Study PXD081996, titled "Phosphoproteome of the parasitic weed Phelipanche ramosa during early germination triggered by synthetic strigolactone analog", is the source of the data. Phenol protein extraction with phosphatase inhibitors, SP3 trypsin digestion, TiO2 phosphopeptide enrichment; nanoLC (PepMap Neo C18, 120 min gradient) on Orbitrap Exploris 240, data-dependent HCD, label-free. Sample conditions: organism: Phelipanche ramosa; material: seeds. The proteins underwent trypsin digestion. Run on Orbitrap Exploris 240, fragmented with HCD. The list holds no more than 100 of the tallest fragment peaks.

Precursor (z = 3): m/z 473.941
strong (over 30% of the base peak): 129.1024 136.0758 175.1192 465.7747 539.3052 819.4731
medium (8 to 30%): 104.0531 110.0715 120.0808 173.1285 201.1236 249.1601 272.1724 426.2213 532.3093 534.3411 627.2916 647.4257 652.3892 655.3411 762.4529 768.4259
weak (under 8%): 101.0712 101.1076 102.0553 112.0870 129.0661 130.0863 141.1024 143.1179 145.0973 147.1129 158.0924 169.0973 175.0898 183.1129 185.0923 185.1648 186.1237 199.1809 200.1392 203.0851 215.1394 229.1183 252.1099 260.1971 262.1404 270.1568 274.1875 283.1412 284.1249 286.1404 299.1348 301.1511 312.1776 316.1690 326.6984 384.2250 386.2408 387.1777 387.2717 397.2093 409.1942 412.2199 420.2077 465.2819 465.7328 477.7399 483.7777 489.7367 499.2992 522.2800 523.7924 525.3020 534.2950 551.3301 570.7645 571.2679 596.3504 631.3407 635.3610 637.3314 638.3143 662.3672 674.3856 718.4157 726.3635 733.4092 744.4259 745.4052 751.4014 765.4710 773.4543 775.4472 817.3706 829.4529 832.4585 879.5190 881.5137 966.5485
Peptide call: DLKPSNLLINHR
Chance of being right: 0.99
Modifications: none; Molecular formula: C62H106N20O18; Cleavages seen: 10 of 11; Neutral mass: 1418.801 Da
Matched peaks: y4 (539.3052), y1 (175.1192), y5 (652.3892), b6 (655.3411), a2 (201.1236), y3 (426.2213), b7 (768.4259), H immonium (110.0715), y9^2 (532.3093), internal PSNL (412.2199), y10^2 (596.3504), y4^2 (270.1568), b2 (229.1183), internal PSN (299.1348), K immonium (101.1076), y4-NH3 (522.2800), b7-NH3 (751.4014), y6 (765.4710), y2 (312.1776), y5^2 (326.6984), y8 (966.5485), y1-NH3 (158.0924), b8 (881.5137), b6-NH3 (638.3143), y9-NH3^2 (523.7924), y3-NH3 (409.1942), y7 (879.5190), internal PSNLL (525.3020), b6-H2O (637.3314), R-NH3 immonium (112.0870), y5-NH3 (635.3610), y8^2 (483.7777)
Apparently also in the isolation window: KGDLFLVR, charge 2, m/z 474.29; its peaks: b2 (186.1237), y2 (274.1875), b3 (301.1511), y3 (387.2717), y4 (534.3411), y5 (647.4257), b6 (674.3856), y6 (762.4529), b7 (773.4543), y7 (819.4731)